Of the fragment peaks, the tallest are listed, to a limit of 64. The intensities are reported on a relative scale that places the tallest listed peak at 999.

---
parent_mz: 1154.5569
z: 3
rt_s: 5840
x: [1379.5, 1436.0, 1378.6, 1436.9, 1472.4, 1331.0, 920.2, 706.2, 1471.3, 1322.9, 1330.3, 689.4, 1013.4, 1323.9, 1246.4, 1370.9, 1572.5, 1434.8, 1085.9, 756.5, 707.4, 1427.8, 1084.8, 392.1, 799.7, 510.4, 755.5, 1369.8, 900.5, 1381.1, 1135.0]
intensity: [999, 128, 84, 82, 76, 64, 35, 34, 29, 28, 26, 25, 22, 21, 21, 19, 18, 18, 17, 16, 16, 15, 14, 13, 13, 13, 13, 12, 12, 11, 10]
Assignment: C(cam)C(cam)AEANPPAC(cam)YGTVLAEFQPLVEEPK(cam)NLVK
Match confidence: 0.30
Other candidates: something else, 0.70
Precursor neutral mass: 3460.649 Da
Matched peaks:
392.1 b3
689.4 b6-NH3
706.2 b6
707.4 b6 M+1
1013.4 y8
1246.4 y21²⁺
1322.9 y11
1323.9 y11 M+1
1330.3 y23²⁺
1378.6 y24²⁺
1436.0 y25²⁺
1471.3 y26²⁺

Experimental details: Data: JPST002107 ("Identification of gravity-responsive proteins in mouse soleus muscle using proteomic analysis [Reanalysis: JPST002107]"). Sample origin: Mus musculus. Recorded for this sample: strain: C57BL/6J; material: soleus muscle; treatment: hypergravity. Digestion of the proteins employed trypsin. These spectra were measured on LTQ Orbitrap Elite. Expect fragment mass errors of up to 0.5 m/z.